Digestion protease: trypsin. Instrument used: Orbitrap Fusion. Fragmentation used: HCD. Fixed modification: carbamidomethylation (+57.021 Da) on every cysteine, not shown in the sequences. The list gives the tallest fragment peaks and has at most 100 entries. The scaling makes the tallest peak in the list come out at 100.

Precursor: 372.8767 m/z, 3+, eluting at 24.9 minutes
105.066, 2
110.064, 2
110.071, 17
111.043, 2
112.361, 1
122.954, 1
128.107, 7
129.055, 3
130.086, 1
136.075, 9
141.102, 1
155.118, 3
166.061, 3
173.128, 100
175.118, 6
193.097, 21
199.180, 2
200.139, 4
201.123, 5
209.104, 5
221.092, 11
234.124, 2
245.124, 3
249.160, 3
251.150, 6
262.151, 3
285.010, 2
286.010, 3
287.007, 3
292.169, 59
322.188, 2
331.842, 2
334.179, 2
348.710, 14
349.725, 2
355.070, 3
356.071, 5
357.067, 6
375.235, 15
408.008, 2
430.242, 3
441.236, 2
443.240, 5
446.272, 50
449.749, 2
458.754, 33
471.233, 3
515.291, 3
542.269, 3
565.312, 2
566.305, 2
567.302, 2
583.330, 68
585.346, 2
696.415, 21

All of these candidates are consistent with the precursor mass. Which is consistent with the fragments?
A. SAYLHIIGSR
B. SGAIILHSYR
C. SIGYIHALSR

C fits best.

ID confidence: almost certain, 99%
Labelled peaks: imm. H (110.071), imm. Y (136.075), a2 (173.128), y1 (175.118), internal GY-CO (193.097), b2 (201.123), internal HA (209.104), internal GY (221.092), y2-NH3 (245.124), internal IH (251.150), y2 (262.151), y5^2+ (292.169), internal IHA (322.188), y6^2+ (348.710), y3 (375.235), y7^2+ (430.242), y4 (446.272), y8-H2O^2+ (449.749), y8^2+ (458.754), internal GYIH (471.233), y9^2+ (515.291), y5-NH3 (566.305), y5 (583.330), y6 (696.415)